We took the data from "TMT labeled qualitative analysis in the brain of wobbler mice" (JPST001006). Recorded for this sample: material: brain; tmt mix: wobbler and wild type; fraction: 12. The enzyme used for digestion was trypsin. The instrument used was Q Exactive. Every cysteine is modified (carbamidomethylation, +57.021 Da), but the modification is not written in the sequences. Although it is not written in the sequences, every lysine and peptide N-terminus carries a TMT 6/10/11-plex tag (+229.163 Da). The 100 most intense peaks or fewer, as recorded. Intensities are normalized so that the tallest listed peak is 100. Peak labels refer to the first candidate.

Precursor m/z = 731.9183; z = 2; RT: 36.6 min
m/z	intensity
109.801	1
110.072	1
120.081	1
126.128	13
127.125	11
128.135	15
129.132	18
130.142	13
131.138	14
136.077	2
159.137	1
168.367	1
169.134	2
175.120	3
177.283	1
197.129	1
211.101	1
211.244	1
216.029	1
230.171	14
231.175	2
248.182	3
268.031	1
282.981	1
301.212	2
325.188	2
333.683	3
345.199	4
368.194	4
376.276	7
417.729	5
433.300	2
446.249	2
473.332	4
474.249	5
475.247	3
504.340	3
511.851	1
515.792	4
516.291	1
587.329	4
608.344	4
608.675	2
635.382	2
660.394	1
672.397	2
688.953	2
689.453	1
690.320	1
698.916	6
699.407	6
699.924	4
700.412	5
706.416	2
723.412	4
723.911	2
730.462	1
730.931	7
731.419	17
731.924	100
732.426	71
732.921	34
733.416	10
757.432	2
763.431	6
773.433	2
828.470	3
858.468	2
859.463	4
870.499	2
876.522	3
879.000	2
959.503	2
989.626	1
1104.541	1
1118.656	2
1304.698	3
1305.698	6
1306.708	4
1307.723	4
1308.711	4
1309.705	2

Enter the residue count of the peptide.
The peptide is 9 residues long.

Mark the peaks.
376.276 y1, 504.340 y2, 635.382 y3, 706.416 y4, 763.431 y5, 876.522 y6, 989.626 y7, 1118.656 y8, 345.199 b1, 474.249 b2, 587.329 b3, 757.432 b5, 828.470 b6, 959.503 b7, 446.249 a2, 723.412 parent-NH3(2+), 731.924 parent(2+), 230.171 intact tag, 126.128 reporter, 127.125 reporter, 128.135 reporter, 129.132 reporter, 130.142 reporter, 131.138 reporter, 231.175 intact tag+i, 723.911 parent-NH3(2+)+i, 732.426 parent(2+)+i

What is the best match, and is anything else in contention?
DEILGAMQK
Conf.: 99%

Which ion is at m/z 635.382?
What appears at m/z 635.382 is y3, namely the last 3 residues (MQK), charge 1+.

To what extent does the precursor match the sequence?
The theoretical value, m/z 731.9206, yields a relative error of -3.2 ppm.

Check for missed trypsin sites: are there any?
No, none.